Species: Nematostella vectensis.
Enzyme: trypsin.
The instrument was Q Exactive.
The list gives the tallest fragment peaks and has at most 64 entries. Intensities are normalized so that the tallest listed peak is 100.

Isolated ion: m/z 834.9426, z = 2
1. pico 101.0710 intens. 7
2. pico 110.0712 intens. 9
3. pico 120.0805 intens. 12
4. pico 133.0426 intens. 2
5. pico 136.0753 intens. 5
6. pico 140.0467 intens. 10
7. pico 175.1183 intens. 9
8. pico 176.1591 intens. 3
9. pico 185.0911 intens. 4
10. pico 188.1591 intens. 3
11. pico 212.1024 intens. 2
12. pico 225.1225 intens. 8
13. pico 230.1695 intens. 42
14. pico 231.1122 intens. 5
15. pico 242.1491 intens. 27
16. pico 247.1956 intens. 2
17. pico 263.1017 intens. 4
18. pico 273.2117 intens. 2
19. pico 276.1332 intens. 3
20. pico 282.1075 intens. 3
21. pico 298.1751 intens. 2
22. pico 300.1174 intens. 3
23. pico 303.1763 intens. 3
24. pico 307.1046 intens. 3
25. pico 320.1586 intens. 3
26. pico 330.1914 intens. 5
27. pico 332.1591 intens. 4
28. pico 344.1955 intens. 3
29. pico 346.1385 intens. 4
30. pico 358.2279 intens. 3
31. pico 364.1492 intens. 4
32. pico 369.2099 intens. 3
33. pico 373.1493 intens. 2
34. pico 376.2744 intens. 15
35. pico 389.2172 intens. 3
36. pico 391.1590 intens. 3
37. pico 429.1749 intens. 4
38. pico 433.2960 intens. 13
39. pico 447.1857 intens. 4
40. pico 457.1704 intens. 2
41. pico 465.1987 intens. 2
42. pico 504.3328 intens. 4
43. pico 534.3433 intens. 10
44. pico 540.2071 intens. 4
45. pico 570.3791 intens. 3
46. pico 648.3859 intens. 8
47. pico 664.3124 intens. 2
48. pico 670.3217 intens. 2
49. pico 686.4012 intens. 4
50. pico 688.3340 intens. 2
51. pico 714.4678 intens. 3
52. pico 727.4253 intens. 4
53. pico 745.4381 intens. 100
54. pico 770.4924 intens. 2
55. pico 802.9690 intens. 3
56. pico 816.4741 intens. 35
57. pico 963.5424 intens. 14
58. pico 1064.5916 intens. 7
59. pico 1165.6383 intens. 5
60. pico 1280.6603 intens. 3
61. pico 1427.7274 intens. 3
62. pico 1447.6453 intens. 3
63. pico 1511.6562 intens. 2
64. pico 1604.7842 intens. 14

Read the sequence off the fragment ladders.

Precursor m/z 834.9426, charge 2+, neutral mass 1667.871 Da.

y ladder from the C-terminus, baseline water + proton = 19.018:
y1 376.2744: +357.2566 = K(+229.16)
y2 433.2960: +57.0216 = G
y3 534.3433: +101.0473 = T
y4 648.3859: +114.0426 = N
y5 745.4381: +97.0522 = P
y6 816.4741: +71.0360 = A
y7 963.5424: +147.0683 = F
y8 1064.5916: +101.0492 = T
y9 1165.6383: +101.0467 = T
y10 1280.6603: +115.0220 = D
y11 1427.7274: +147.0671 = F
What remains between the final y ion and the whole peptide (MH+)? 241.15 = perhaps L/I + Q (order unknown)

Starting from a proton (1.007), the b series reads from the N-terminus:
b2 242.1491: +241.1418 = perhaps L/I + Q (order unknown)
b3 389.2172: +147.0681 = F

Combined: {241.1418}FDTTFAPNTGK[+229.1629]. These steps give only the mass of each gap.

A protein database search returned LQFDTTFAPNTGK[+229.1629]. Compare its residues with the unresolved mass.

The gap of 241.1418 is LQ, calculated 241.143.
Peptide mass: 1667.872 Da (calculated).

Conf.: almost certain
Matched peaks: 745.4381 -> y5 | 230.1695 -> intact tag | 816.4741 -> y6 | 242.1491 -> b2 | 376.2744 -> y1 | 963.5424 -> y7 | 433.2960 -> y2 | 120.0805 -> Imm-F | 534.3433 -> y3 | 648.3859 -> y4 | 225.1225 -> b2-NH3 | 101.0710 -> Imm-Q | 1064.5916 -> y8 | 1165.6383 -> y9 | 364.1492 -> FDT internal | 263.1017 -> FD internal | 727.4253 -> y5-H2O | 346.1385 -> FDT-H2O internal | 1427.7274 -> y11 | 1280.6603 -> y10 | 391.1590 -> QFD internal | 320.1586 -> TFA internal | 389.2172 -> b3 | 276.1332 -> QF internal | 688.3340 -> b6-H2O | 465.1987 -> FDTT internal | 212.1024 -> PN internal